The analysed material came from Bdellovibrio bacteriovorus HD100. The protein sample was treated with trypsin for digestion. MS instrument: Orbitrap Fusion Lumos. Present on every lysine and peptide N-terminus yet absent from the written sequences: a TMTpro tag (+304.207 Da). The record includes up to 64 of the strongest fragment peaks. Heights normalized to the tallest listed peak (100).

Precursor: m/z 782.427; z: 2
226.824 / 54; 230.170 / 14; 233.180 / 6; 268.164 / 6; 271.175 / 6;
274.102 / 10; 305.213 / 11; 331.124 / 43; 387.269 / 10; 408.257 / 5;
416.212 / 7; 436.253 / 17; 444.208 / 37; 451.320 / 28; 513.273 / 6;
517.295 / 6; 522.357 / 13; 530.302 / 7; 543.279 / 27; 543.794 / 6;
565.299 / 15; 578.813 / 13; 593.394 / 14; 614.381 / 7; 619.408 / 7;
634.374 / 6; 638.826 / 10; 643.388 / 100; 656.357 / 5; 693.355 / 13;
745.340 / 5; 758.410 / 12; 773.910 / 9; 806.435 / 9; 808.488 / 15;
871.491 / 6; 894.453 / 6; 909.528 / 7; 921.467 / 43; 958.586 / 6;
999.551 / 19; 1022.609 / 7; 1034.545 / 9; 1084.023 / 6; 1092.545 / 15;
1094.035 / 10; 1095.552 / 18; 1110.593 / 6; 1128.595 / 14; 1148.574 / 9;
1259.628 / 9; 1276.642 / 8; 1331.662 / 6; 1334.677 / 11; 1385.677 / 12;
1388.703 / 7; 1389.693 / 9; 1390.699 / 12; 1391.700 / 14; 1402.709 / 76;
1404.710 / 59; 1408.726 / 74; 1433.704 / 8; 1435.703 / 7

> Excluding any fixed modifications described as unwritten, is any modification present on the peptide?
No, there is none to report.

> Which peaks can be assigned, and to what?
530.302 = y4 | 643.388 = y5 | 758.410 = y6 | 871.491 = y7 | 999.551 = y8 | 1128.595 = y9 | 436.253 = b1 | 565.299 = b2 | 693.355 = b3 | 806.435 = b4 | 921.467 = b5 | 1034.545 = b6 | 1148.574 = b7 | 1276.642 = b8 | 271.175 = y2-NH3 | 513.273 = y4-NH3 | 1110.593 = y9-H2O | 1259.628 = b8-NH3 | 408.257 = a1 | 773.910 = p-NH3(2+) | 305.213 = intact tag

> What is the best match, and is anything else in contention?
- MEQLDLNQIR (prob. 99%)

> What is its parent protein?
Transcriptional regulator (lysR, Q6MP58), residues 14 to 23.

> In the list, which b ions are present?
b1, b2, b3, b4, b5, b6, b7 and b8.

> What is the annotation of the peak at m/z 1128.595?
m/z 1128.595 is assigned as y9, that is, the last 9 residues (EQLDLNQIR), charge 1+.

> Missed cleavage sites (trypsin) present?
No missed sites.